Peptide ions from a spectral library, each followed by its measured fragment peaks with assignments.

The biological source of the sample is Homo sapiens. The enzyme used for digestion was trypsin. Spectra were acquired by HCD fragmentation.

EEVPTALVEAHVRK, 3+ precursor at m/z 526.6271
pico m/z 101.071, int. 88
pico m/z 102.055, int. 246 <a(1)>
pico m/z 110.072, int. 172 <imm H>
pico m/z 120.081, int. 999
pico m/z 129.066, int. 139
pico m/z 129.102, int. 496 <y(1)-H2O>
pico m/z 130.086, int. 249 <y(1)-NH3>
pico m/z 136.076, int. 283
pico m/z 147.113, int. 436 <y(1)>
pico m/z 167.082, int. 121
pico m/z 169.133, int. 96
pico m/z 171.113, int. 157
pico m/z 173.129, int. 120
pico m/z 181.097, int. 138
pico m/z 183.112, int. 94
pico m/z 183.149, int. 444
pico m/z 185.165, int. 243
pico m/z 191.117, int. 104
pico m/z 195.076, int. 101
pico m/z 197.128, int. 91
pico m/z 199.108, int. 210
pico m/z 199.180, int. 83
pico m/z 201.123, int. 347
pico m/z 211.144, int. 702
pico m/z 213.086, int. 126
pico m/z 215.139, int. 161
pico m/z 229.119, int. 113
pico m/z 231.098, int. 235 <a(2)>
pico m/z 233.165, int. 204
pico m/z 241.082, int. 246 <b(2)-H2O>
pico m/z 243.134, int. 103
pico m/z 244.166, int. 172
pico m/z 252.134, int. 113 <int PTA-H2O>
pico m/z 258.145, int. 95
pico m/z 259.093, int. 446 <b(2)>
pico m/z 260.140, int. 162
pico m/z 270.146, int. 204 <int PTA>
pico m/z 288.136, int. 137
pico m/z 324.228, int. 129
pico m/z 341.216, int. 95
pico m/z 355.233, int. 85
pico m/z 383.231, int. 129 <int PTAL>
pico m/z 407.575, int. 614 <y(11)^3>
pico m/z 419.748, int. 80 <y(7)^2>
pico m/z 438.272, int. 203
pico m/z 476.294, int. 136 <y(8)^2>
pico m/z 502.253, int. 240
pico m/z 511.809, int. 212 <y(9)^2>
pico m/z 539.341, int. 91 <y(4)>
pico m/z 546.807, int. 108
pico m/z 562.333, int. 277 <y(10)^2>
pico m/z 567.327, int. 126
pico m/z 589.308, int. 84
pico m/z 610.379, int. 212 <y(5)>
pico m/z 610.860, int. 816 <y(11)^2>
pico m/z 682.318, int. 92
pico m/z 728.346, int. 428
pico m/z 739.424, int. 294 <y(6)>
pico m/z 740.416, int. 97
pico m/z 830.409, int. 131
pico m/z 838.488, int. 241 <y(7)>
pico m/z 841.429, int. 171
pico m/z 951.580, int. 123 <y(8)>
pico m/z 1022.612, int. 123 <y(9)>
Reliability: 99%